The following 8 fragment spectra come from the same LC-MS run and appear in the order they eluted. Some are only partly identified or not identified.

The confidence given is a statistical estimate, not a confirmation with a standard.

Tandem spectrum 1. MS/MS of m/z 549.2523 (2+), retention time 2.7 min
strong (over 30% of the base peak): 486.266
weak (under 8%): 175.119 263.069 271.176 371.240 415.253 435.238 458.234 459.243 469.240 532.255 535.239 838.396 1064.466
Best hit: MQDTSEMKK
Assignment confidence: 60%
Interpreted peaks: 838.396: y7

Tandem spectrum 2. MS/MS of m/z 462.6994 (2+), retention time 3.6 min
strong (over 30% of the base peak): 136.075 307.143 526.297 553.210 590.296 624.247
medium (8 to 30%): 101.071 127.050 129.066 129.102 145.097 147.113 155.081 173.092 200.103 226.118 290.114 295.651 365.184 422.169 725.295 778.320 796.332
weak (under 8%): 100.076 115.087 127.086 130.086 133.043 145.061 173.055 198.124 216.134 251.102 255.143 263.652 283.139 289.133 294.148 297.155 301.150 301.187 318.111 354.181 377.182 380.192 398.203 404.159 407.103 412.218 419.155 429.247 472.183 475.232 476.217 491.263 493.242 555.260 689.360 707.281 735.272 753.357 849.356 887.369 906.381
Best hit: GAATAMDC(+57.02)K
Assignment confidence: 99%
Mods: carbamidomethylation on C8
Intensity explained: 51%
Order not shown by the fragments: G1-A2
Interpreted peaks: 101.071: a2, 129.066: b2, 129.102: y1-18, 130.086: y1-17, 133.043: imm C(cam), 145.097: AT-28 internal, 147.113: y1, 155.081: AT-18 internal, 173.092: AT internal, 200.103: b3, 283.139: b4-18, 289.133: y2-18, 290.114: y2-17, 301.150: b4, 307.143: y2, 318.111: AMD internal, 404.159: y3-18, 407.103: MDC(+57.02) internal, 422.169: y3, 553.210: y4, 624.247: y5, 707.281: y6-18, 725.295: y6, 778.320: y7-18, 796.332: y7, 849.356: y8-18

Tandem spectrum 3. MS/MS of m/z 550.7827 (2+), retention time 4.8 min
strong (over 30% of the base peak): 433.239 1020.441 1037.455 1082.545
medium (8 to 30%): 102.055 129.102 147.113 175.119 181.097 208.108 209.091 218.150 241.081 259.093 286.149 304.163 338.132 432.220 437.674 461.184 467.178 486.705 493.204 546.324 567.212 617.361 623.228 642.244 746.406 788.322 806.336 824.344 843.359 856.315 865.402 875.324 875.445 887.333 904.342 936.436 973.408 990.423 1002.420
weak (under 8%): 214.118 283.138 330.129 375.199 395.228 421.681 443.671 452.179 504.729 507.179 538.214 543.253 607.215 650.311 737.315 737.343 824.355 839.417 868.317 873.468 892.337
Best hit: QPEEALSQAK
Assignment confidence: 99%
Mods: none
Intensity explained: 28%
Order not shown by the fragments: Q1-P2, S7-Q8
Interpreted peaks: 102.055: imm E, 129.102: y1-18, 147.113: y1, 208.108: b2-18, 209.091: b2-17, 218.150: y2, 330.129: EEA internal, 338.132: b3-17, 433.239: y4, 467.178: b4-17, 538.214: b5-17, 546.324: y5, 617.361: y6, 650.311: b6-18, 737.343: b7-18, 746.406: y7, 865.402: b8-18, 875.445: y8, 936.436: b9-18

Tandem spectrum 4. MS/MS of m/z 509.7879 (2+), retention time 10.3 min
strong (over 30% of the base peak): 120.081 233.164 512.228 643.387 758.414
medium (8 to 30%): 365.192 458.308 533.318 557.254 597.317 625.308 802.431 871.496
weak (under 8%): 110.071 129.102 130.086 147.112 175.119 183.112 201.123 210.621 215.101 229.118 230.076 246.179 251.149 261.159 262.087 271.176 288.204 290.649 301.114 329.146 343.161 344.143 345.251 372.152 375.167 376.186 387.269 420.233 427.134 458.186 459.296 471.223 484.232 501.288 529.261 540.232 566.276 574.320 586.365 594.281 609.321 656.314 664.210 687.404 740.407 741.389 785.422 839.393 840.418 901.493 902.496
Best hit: FLDGQAVLR
Assignment confidence: 99%
Mods: none
Intensity explained: 58%
Order not shown by the fragments: none
Interpreted peaks: 120.081: imm F, 175.119: y1, 201.123: LD-28 internal, 229.118: LD internal, 233.164: a2, 261.159: b2, 271.176: y2-17, 288.204: y2, 301.114: DGQ internal, 372.152: DGQA internal, 376.186: b3, 387.269: y3, 458.308: y4, 586.365: y5, 643.387: y6, 740.407: y7-18, 741.389: y7-17, 758.414: y7, 871.496: y8

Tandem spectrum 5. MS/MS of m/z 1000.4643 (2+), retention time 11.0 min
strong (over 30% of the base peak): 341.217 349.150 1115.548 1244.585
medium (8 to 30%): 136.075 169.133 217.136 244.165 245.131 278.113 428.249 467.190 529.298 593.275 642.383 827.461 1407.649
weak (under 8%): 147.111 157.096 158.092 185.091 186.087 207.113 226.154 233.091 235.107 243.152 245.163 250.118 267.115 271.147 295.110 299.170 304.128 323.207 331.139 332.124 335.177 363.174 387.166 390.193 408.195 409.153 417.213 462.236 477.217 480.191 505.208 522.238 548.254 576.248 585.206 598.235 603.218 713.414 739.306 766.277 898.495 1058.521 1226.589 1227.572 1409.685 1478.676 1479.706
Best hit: LMYNAYEGC(+57.02)ANALTSPPK
Assignment confidence: 99%
Mods: carbamidomethylation on C9
Intensity explained: 83%
Order not shown by the fragments: L1-M2
Interpreted peaks: 136.075: imm Y, 147.111: y1, 157.096: SP-28 internal, 158.092: NA-28 internal, 185.091: SP internal, 186.087: NA internal, 207.113: AY-28 internal, 217.136: a2, 226.154: y2-18, 235.107: AY internal, 244.165: y2, 245.131: b2, 250.118: YN-28 internal, 267.115: MY-28 internal, 278.113: YN internal, 295.110: MY internal, 299.170: NAL internal, 323.207: y3-18, 341.217: y3, 349.150: YNA internal, 408.195: b3, 409.153: MYN internal, 428.249: y4, 480.191: MYNA internal, 505.208: b4-17, 522.238: b4, 529.298: y5, 576.248: b5-17, 593.275: b5, 642.383: y6, 713.414: y7, 739.306: b6-17, 827.461: y8, 898.495: y9, 1058.521: y10, 1115.548: y11, 1226.589: y12-18, 1227.572: y12-17, 1244.585: y12, 1407.649: y13, 1478.676: y14

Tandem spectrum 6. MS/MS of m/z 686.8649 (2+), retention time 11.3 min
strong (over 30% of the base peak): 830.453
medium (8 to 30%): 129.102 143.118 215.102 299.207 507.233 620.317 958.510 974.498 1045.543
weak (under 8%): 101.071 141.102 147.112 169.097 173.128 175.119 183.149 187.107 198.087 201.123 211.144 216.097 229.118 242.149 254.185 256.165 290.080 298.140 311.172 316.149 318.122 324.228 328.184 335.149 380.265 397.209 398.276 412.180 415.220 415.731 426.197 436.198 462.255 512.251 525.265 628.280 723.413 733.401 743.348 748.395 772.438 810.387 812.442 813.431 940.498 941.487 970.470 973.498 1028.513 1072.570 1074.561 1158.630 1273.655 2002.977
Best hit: VDLSQPLIATC(+57.02)R
Assignment confidence: 99%
Mods: carbamidomethylation on C11
Intensity explained: 67%
Order not shown by the fragments: none
Interpreted peaks: 101.071: imm Q, 173.128: LS-28 internal, 175.119: y1, 183.149: PL-28 internal, 187.107: a2, 198.087: SQ-18 internal, 201.123: LS internal, 211.144: PL internal, 215.102: b2, 216.097: SQ internal, 229.118: DL internal, 298.140: DLS-18 internal, 316.149: DLS internal, 318.122: y2-17, 324.228: PLI internal, 328.184: b3, 335.149: y2, 397.209: b4-18, 415.220: b4, 415.731: y7(2+), 436.198: y3, 507.233: y4, 525.265: b5-18, 620.317: y5, 733.401: y6, 812.442: y7-18, 813.431: y7-17, 830.453: y7, 940.498: y8-18, 941.487: y8-17, 958.510: y8, 1028.513: y9-17, 1045.543: y9, 1158.630: y10, 1273.655: y11

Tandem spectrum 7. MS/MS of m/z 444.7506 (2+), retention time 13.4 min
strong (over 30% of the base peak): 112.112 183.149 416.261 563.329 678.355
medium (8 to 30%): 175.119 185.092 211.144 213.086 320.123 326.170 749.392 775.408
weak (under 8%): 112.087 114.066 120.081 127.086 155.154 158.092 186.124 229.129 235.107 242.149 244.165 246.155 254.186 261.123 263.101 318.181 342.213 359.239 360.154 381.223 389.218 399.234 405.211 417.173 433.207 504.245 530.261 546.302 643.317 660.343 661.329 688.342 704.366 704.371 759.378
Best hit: LPDFLQR
Assignment confidence: 99%
Mods: none
Intensity explained: 80%
Order not shown by the fragments: L5-Q6
Interpreted peaks: 112.087: imm R-17, 120.081: imm F, 158.092: y1-17, 175.119: y1, 183.149: a2, 185.092: PD-28 internal, 211.144: b2, 213.086: PD internal, 235.107: DF-28 internal, 242.149: LQ internal, 263.101: DF internal, 326.170: b3, 360.154: PDF internal, 389.218: FLQ internal, 399.234: y3-17, 416.261: y3, 504.245: DFLQ internal, 546.302: y4-17, 563.329: y4, 660.343: y5-18, 661.329: y5-17, 678.355: y5, 775.408: y6

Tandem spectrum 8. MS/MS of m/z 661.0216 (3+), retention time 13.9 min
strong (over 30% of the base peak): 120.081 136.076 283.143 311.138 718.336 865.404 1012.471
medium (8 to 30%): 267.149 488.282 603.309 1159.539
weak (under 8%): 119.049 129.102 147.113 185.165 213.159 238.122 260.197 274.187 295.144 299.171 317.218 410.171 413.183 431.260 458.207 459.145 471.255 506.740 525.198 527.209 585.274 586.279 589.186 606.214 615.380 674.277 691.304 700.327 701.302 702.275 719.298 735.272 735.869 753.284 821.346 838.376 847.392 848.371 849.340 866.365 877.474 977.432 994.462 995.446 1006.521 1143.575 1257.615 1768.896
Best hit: VINAINVNHEFDLLDVR
Assignment confidence: 90%
Mods: none
Intensity explained: 11%
Order not shown by the fragments: V1-I2, N3-I5, N6-V7, F11-D12, L13-D15, V16-R17
Interpreted peaks: 120.081: imm F, 185.165: a2, 213.159: b2, 274.187: y2, 615.380: y5, 735.869: y12(2+), 877.474: y7, 1006.521: y8, 1143.575: y9, 1257.615: y10, 1768.896: y15

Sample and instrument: The study provides deep-scale proteomes of cell lines used in SARS-CoV-2 research (Calu-3, Caco-2, ACE2-transfected A549 and Vero E6) and follows proteome changes in Vero E6 cells on viral infection. It also builds spectral libraries for DIA and PRM assays of SARS-CoV-2 proteins. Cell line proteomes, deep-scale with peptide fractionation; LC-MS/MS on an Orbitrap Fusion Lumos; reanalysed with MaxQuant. Peptides were generated by digestion with trypsin. Data were collected on Orbitrap Fusion Lumos.